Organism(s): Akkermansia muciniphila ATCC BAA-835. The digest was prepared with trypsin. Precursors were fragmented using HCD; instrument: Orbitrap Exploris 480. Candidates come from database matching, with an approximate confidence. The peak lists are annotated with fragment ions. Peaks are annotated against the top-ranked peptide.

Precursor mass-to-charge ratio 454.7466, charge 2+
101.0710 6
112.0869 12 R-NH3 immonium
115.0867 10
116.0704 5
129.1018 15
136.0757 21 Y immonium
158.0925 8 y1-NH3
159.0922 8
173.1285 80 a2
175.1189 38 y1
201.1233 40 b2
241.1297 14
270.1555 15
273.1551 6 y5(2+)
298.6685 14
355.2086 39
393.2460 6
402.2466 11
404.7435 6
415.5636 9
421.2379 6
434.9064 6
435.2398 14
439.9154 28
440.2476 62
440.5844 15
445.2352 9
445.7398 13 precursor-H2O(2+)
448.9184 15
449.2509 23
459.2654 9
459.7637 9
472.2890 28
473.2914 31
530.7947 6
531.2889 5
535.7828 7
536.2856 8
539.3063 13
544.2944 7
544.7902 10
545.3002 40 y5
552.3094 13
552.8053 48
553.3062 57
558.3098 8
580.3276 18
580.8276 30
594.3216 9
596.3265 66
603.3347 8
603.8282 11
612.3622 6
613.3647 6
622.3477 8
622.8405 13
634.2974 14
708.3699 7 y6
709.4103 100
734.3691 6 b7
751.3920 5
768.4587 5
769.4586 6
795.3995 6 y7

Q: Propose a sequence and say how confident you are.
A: LSYPVSSR, 95%

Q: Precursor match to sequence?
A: m/z calculated: 454.7454. Resulting error: +2.5 ppm.

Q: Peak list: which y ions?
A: y1, y5, y6 and y7.